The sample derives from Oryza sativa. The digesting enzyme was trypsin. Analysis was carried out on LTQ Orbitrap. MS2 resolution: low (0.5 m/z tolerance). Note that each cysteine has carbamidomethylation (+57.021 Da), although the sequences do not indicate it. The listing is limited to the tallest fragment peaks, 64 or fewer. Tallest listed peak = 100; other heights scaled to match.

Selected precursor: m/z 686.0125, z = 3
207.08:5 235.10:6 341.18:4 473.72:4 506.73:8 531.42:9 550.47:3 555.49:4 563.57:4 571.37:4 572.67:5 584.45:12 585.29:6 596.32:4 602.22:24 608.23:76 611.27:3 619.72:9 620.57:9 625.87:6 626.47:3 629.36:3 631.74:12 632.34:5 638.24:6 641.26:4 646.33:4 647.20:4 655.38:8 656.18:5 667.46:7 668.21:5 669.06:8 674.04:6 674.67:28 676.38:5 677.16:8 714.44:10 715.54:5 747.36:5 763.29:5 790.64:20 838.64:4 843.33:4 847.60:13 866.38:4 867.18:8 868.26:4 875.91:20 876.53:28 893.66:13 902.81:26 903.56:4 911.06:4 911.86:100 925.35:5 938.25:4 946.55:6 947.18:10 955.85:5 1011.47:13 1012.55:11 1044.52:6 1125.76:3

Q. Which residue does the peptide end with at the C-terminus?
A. The residue is lysine (K).

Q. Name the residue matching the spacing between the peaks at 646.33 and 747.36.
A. The spacing of 101.03 matches threonine (T), whose residue mass is 101.05.

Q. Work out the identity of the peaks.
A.
531.42: y5
646.33: y6 +D
747.36: y7 +T
506.73: y10++ +GAH
1125.76: y11 +I
563.57: y11++
619.72: y12++ +I
790.64: y15++ +GFH
847.60: y16++ +N
875.91: y17++ +G
584.45: y17+++
911.86: y18++ +A
608.23: y18+++
947.18: y19++ +A
235.10: b2 +YA
1044.52: b10
655.38: b13++ +GAH
629.36: y6-NH3
207.08: a2
902.81: y18-H2O++ or y18-NH3++

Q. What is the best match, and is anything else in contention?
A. YAAGNGFHIIGAHTDSPSLK - firm, 99%